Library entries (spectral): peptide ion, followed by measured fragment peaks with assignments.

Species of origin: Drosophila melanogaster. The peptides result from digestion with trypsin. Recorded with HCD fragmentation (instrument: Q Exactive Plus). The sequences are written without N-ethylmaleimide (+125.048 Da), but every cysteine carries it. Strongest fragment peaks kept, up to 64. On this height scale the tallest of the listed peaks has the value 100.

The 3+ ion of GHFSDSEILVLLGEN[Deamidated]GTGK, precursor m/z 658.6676
[136.0760, 43]
[137.1167, 8]
[147.1131, 6] y1
[163.1324, 12]
[173.1287, 5]
[175.1191, 6]
[185.1278, 13]
[185.1652, 10] internal-LV-CO
[197.1287, 5]
[199.1808, 9] internal-IL-CO
[201.0696, 6]
[201.1237, 11]
[204.1346, 8] y2
[213.1601, 8] internal-LV
[227.1759, 6] internal-IL
[229.1188, 8]
[233.1653, 11]
[235.1445, 35]
[243.1344, 5] internal-EI
[244.1659, 8]
[261.1604, 5]
[263.1394, 8]
[274.1653, 5]
[298.2120, 9]
[305.1823, 6] y3
[310.1999, 5]
[362.2041, 17] y4
[437.1912, 11] b8++
[477.2312, 14] y5
[488.2678, 5]
[493.7334, 25] b9++
[543.2676, 21] b10++
[547.3237, 11]
[564.3152, 6]
[589.2838, 25]
[592.3516, 6]
[606.2736, 12] y6
[630.3625, 6]
[635.2853, 14]
[645.2844, 7] y7-H2O
[648.8603, 34]
[653.3785, 4]
[663.2955, 100] y7
[745.8821, 10]
[759.4100, 5]
[760.2906, 24] b7
[776.3792, 47] y8
[789.3990, 5]
[789.8989, 5]
[803.4100, 6]
[841.4216, 9]
[858.3969, 5]
[873.3749, 48] b8
[889.4639, 26] y9
[906.4709, 11]
[917.9658, 5]
[938.4566, 9]
[986.4589, 44] b9
[988.5421, 12]
[1005.5405, 13]
[1053.4823, 42]
[1085.5281, 33] b10
[1152.6221, 8]
[1198.6117, 10] b11
Certainty: 99%

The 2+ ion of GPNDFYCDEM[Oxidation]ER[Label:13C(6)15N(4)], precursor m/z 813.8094
[120.0812, 18] Imm-F
[121.8215, 5]
[127.0870, 34] a2
[136.0759, 6] Imm-Y
[137.1167, 11]
[155.0817, 22] b2
[155.1273, 11]
[185.1275, 14] y1
[197.0924, 5]
[212.1033, 12] internal-PN
[215.1030, 5]
[225.0870, 10]
[230.0776, 6] internal-ND
[243.0980, 7]
[252.0982, 7] b3-NH3
[269.1246, 13] b3
[302.1957, 19]
[314.1700, 6] y2
[327.1302, 19] internal-PND
[349.1147, 9]
[366.1411, 7] b4-H2O
[367.1250, 20] b4-NH3
[384.1518, 44] b4
[449.2642, 12]
[457.1727, 6]
[461.2055, 9] y3
[468.1887, 7]
[486.1985, 28]
[496.1836, 12]
[503.2253, 20] a5
[513.2114, 5] b5-H2O
[514.1930, 22] b5-NH3
[526.2500, 5] y4-CH4SO
[531.2207, 16] b5
[590.2478, 17] y4
[641.2778, 7] y5-CH4SO
[649.2626, 9]
[677.2591, 6] b6-NH3
[694.2829, 7] b6
[705.2754, 21] y5
[733.4133, 9]
[773.2993, 6]
[781.8094, 8] precursor-CH4SO++
[785.2963, 10] y11++
[795.8907, 6]
[804.3975, 11]
[804.8066, 6] precursor-H2O++
[804.8984, 100]
[805.2990, 12] precursor-NH3++
[861.4716, 8]
[869.3340, 23] y6-CH4SO
[933.3324, 73] y6
[990.5143, 16]
[1032.3971, 36] y7-CH4SO
[1095.3960, 6]
[1096.3960, 99] y7
[1126.6219, 6]
[1179.4630, 18] y8-CH4SO
[1243.4644, 32] y8
[1294.4945, 14] y9-CH4SO
[1358.4918, 26] y9
[1384.7054, 7]
[1408.5367, 8] y10-CH4SO
[1472.5341, 20] y10
Certainty: 99%